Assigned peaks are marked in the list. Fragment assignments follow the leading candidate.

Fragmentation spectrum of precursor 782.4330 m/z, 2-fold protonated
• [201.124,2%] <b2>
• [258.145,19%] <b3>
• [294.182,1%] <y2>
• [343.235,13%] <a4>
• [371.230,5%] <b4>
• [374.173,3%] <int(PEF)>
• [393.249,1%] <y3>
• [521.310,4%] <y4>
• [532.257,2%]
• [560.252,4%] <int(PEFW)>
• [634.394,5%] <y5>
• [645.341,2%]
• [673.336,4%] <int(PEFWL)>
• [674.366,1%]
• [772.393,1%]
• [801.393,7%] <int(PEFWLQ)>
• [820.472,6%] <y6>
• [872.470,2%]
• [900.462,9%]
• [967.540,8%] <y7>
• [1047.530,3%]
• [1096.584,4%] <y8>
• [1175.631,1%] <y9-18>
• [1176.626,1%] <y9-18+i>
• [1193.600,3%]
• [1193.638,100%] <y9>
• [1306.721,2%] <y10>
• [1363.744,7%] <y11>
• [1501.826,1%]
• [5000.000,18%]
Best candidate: TVGIPEFWLQVFK (99%)
Chemical formula: C78H114N16O18 | Precursor mass error: +1.1 ppm | Matched intensity: 83% | Residues whose order the peaks leave open: T1-V2, F12-K13

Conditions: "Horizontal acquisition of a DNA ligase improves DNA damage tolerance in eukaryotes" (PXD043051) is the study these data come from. Sampled organism(s): Adineta vaga. The sample: material: whole animal soluble protein extract. The peptides come from proteins digested with trypsin. The experiment used timsTOF Pro as its mass spectrometer.